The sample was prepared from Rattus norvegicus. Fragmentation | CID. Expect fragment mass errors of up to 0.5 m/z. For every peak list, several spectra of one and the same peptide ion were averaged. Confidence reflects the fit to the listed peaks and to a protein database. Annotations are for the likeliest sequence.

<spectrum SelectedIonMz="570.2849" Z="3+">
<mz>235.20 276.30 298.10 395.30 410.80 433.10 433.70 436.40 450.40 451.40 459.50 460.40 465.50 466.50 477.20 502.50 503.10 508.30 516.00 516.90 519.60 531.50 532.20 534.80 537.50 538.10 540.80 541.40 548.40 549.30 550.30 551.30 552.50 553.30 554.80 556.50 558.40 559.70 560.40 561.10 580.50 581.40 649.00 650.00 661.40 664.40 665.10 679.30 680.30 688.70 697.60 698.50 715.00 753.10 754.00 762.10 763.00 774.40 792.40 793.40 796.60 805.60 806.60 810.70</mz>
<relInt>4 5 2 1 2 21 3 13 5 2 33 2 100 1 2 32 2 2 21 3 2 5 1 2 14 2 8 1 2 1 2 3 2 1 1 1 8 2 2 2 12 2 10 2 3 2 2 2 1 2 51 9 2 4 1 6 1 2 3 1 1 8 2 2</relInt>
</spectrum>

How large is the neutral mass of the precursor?
1707.833 Da. Working: subtract the proton mass 1.00728 from the m/z, then multiply by 3.

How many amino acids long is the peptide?
The peptide is 15 residues long.

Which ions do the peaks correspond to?
551.30 is y4, 459.50 is y8 2+, 516.00 is y9 2+ +L, 580.50 is y10 2+ +E, 697.60 is y12 2+ +PH, 465.50 is y12 3+, 762.10 is y13 2+ +E, 805.60 is y14 2+ +S, 537.50 is y14 3+, 550.30 is b5, 679.30 is b6 +E, 792.40 is b7 +L, 502.50 is y13-H2O 3+, 436.40 is b8-H2O 2+, 433.10 is y11 3+ or b12-H2O 3+, 649.00 is y11 2+ or b12-H2O 2+, 680.30 is b6 iso1, 793.40 is b7 iso1

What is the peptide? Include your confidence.
VSEPHELPPGDRYGR
Reliability: almost certain

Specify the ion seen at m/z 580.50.
The ion y10 2+ gives the peak at m/z 580.50; it corresponds to the last 10 residues (ELPPGDRYGR), charge 2+.

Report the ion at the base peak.
The ion y12 3+ gives the peak at m/z 465.50; it corresponds to the last 12 residues (PHELPPGDRYGR), charge 3+.

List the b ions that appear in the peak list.
b5, b6 and b7.

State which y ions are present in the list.
y4, y8, y9, y10, y12, y13 and y14.